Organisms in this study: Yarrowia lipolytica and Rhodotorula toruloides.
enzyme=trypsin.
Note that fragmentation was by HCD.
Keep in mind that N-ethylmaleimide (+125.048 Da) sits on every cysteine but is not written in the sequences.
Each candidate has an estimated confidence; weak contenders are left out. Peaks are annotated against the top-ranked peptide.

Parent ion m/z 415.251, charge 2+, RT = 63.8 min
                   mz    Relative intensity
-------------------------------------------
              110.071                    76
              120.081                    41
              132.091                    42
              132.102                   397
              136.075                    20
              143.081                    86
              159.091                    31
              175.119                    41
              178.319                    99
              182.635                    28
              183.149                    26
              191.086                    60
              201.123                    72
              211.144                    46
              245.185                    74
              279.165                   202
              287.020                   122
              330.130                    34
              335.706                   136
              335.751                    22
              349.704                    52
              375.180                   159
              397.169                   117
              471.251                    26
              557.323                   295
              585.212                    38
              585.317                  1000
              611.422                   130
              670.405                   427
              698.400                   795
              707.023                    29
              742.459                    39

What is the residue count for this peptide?
7 amino acid residues.

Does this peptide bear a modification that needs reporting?
None to report.

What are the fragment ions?
ion	m/z
y1 +L	132.102
y2 +L	245.185
y5 +RPL	611.422
y6 +M	742.459
b3 +SMR	375.180
b5 +PL	585.317
b6 +L	698.400
b6++	349.704
a2	191.086
a5	557.323
a6	670.405
int PL-CO	183.149
int PL	211.144

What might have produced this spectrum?
SMRPLLL
Assignment confidence: near certain

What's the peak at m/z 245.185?
The signal at m/z 245.185 corresponds to y2, namely the last 2 residues (LL), charge 1+.